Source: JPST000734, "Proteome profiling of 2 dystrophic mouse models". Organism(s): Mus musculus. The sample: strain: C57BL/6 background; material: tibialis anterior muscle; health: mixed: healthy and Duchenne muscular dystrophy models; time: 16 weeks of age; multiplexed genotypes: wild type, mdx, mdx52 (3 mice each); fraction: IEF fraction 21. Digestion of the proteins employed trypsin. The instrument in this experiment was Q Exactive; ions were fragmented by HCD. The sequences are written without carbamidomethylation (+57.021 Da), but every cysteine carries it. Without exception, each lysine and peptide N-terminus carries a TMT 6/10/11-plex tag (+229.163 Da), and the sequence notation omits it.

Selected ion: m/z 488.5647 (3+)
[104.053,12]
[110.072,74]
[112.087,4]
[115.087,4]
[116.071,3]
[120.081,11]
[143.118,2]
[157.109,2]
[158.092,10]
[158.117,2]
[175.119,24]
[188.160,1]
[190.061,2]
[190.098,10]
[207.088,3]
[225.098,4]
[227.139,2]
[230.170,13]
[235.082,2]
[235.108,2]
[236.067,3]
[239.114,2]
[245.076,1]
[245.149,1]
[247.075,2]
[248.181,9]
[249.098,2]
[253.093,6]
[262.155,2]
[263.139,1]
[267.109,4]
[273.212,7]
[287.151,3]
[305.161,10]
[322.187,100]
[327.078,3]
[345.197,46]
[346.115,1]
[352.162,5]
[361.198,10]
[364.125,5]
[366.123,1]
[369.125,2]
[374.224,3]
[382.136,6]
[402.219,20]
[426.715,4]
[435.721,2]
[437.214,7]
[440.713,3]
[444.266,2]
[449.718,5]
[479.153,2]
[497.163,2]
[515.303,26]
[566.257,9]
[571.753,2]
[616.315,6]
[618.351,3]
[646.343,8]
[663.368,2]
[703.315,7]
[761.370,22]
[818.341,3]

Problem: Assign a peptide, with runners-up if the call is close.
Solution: N[+0.9840]GLMDHEDFR
Reliability: 99%

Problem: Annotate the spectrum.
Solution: 322.187 y2; 110.072 H immonium; 345.197 b1; 515.303 b3; 175.119 y1; 761.370 b5; 402.219 b2; 230.170 whole tag; 104.053 M immonium; 120.081 F immonium; 158.092 y1-NH3; 305.161 y2-NH3; 566.257 y4; 646.343 b4; 703.315 y5; 437.214 y3; 382.136 int(DHE); 253.093 int(DH); 449.718 b6 2+; 352.162 y5 2+; 364.125 int(DHE-H2O); 267.109 int(HE); 225.098 int(DH-CO); 112.087 R-NH3 immonium; 374.224 a2; 618.351 a4; 818.341 y6; 440.713 b6-H2O 2+; 497.163 int(DHED); 249.098 int(HE-H2O); 247.075 int(MD); 571.753 b8 2+; 157.109 y1-H2O; 239.114 int(HE-CO); 245.076 int(ED)

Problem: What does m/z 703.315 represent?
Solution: The peak at m/z 703.315 is y5: the last 5 residues (HEDFR), charge 1+.

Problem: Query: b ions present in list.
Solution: b1, b2, b3, b4, b5, b6 and b8.